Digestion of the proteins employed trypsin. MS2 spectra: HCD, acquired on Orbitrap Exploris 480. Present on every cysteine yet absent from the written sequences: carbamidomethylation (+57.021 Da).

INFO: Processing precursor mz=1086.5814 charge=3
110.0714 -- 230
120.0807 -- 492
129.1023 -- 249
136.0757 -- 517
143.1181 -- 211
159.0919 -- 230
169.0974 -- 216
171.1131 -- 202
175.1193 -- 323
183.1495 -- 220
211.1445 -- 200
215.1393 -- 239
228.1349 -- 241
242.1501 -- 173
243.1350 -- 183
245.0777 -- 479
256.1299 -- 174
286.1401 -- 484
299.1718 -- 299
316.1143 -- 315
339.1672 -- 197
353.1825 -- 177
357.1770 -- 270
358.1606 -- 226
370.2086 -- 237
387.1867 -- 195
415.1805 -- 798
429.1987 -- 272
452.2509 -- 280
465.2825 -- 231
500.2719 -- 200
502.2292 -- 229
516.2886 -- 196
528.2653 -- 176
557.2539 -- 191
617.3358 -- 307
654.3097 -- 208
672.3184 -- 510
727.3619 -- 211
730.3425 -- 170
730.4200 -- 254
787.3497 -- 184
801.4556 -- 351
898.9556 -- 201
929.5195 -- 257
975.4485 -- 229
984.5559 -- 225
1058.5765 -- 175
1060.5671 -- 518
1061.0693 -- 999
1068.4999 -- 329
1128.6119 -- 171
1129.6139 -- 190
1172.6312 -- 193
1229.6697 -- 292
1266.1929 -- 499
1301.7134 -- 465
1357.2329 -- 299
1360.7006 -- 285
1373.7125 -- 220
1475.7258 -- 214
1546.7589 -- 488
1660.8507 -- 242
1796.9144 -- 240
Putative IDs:
  VADEIQAGLQIPLLHIADMTAQQALTNNIR, confident
Modifications: none
Elemental formula: C141H237N41O45S
Explained intensity: 68%
Cleavages seen: 19 of 29
Observed mass: 3256.722 Da
Peak assignments: 175.12: y1 +R, 516.29: y4 +NNI, 617.34: y5 +T, 730.42: y6 +L, 801.46: y7 +A, 929.52: y8 +Q, 1128.61: y10 +AQ, 1229.67: y11 +T, 1360.70: y12 +M, 1475.73: y13 +D, 1546.76: y14 +A, 1796.91: y16 +HI, 898.96: y16 2+, 1060.57: y19 2+ +PLL, 1266.19: y23 2+, 1301.71: y24 2+ +A, 171.11: b2 +VA, 286.14: b3 +D, 415.18: b4 +E, 528.27: b5 +I, 727.36: b7 +QA, 1172.63: y21-NH3 2+, 1357.23: y25-NH3 2+, 143.12: a2, 387.19: a4, 500.27: a5, 183.15: internal IP-CO, 211.14: internal IP, 215.14: internal LT, 228.13: internal NI, 242.15: internal IQ, 243.14: internal EI, 245.08: internal DE, 299.17: internal GLQ, 316.11: internal ADE, 358.16: internal DEI, 370.21: internal IQAG, 429.20: internal ADEI, 110.07: Imm-H, 1061.07: y19 2+ iso1, 1129.61: y10 iso1